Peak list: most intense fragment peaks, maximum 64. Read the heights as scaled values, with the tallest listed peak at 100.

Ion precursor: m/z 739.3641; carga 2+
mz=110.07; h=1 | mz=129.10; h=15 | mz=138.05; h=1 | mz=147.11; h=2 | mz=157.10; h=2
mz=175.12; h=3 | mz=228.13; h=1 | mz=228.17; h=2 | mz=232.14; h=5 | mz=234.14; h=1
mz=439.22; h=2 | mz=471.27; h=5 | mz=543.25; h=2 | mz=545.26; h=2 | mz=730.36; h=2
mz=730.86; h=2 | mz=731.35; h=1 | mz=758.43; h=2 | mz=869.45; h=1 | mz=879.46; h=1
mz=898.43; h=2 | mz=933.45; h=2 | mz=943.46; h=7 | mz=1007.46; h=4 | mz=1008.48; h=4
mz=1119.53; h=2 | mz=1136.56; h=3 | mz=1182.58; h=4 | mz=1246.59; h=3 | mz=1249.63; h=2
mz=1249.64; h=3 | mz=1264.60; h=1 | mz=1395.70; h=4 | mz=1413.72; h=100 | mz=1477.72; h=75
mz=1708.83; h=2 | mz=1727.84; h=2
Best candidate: LSNRPAFM[Oxidation]PSEGR [0.90]
Modified residues: oxidation on M8
Molecular formula: C62H100N20O20S
Calculated monoisotopic mass: 1476.7143 Da
Precursor mass error: -0.5 ppm
Intensity explained: 42%
Cleavages seen: 4 of 12
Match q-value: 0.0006
Protein match: Alpha-actinin-1 (ACTN1, P12814)
Position in protein: 347-359
Protein's organism: Homo sapiens
Stretches of unproven order: L1-R4, P5-M8, P9-E11
Assignments: 175.12 -> y1, 232.14 -> y2, 471.27 -> b4, 545.26 -> y5, 730.36 -> parent-H2O++, 730.86 -> parent-NH3++, 933.45 -> b8, 943.46 -> y9-CH4SO, 1007.46 -> y9, 1182.58 -> b11-CH4SO, 1246.59 -> b11, 1477.72 -> parent

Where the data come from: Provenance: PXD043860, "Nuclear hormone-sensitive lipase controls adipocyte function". Species: Homo sapiens. The proteins had been digested by trypsin. Instrument of acquisition: Q Exactive. Fragment m/z values are singly charged equivalents where a charge could be assigned, and as recorded otherwise.